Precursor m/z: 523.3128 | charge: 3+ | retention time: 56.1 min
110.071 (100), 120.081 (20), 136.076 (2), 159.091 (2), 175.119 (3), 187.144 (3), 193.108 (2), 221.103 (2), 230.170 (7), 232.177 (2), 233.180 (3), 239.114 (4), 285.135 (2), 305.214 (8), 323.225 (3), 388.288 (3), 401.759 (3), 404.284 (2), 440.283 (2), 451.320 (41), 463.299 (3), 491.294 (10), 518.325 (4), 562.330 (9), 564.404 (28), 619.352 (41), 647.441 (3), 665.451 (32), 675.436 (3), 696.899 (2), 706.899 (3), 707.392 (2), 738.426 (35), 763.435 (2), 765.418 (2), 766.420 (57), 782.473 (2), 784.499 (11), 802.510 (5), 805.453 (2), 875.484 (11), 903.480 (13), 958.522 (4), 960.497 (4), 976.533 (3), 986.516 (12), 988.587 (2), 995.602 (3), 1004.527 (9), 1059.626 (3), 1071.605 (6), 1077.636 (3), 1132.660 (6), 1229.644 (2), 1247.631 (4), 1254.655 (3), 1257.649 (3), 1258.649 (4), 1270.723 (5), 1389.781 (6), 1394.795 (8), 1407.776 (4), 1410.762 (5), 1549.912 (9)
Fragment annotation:
451.320: y1 +K[TMTpro]
564.404: y2 +I
665.451: y3 +T
802.510: y4 +H
401.759: y4++
1077.636: y7 +AGF
491.294: b1 +[TMTpro]-W
562.330: b2 +A
619.352: b3 +G
766.420: b4 +F
903.480: b5 +H
1004.527: b6 +T
647.441: y3-H2O
784.499: y4-H2O
988.587: y6-H2O
1059.626: y7-H2O
986.516: b6-H2O
463.299: a1
738.426: a4
875.484: a5
976.533: a6
221.103: internal-HT-H2O
239.114: internal-HT
285.135: internal-FH
110.071: H immonium
120.081: F immonium
159.091: W immonium
305.214: tag ion
Candidate: [TMTpro]-WAGFHTIK[TMTpro] [confident]
Modifications: a TMTpro tag on the N-terminus and a TMTpro tag on K8
Chemical formula: C63[13C]14H116N14[15N]4O16
Calculated mass: 1566.9168 Da
Error: -0.1 ppm
Matched intensity: 78%
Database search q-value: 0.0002
From protein: Splicing factor, arginine/serine-rich 14 (Predicted) (Sugp2, A6KA71)
Location: 325-332
Protein's organism: Rattus norvegicus
Precursor neutral mass: 1566.917 Da
Order taken from the database: none

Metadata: The sample analysed here came from Rattus norvegicus. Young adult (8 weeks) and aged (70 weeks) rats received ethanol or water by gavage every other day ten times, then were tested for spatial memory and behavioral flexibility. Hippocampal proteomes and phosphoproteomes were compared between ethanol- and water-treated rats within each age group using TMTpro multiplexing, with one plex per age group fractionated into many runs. Experimental condition: material: hippocampus; time: young adult (8 weeks old at start); tmt mix: ethanol gavage and water gavage rats; fraction: 21. Digestion of the proteins employed trypsin. Measurements were performed with Q Exactive HF as the instrument.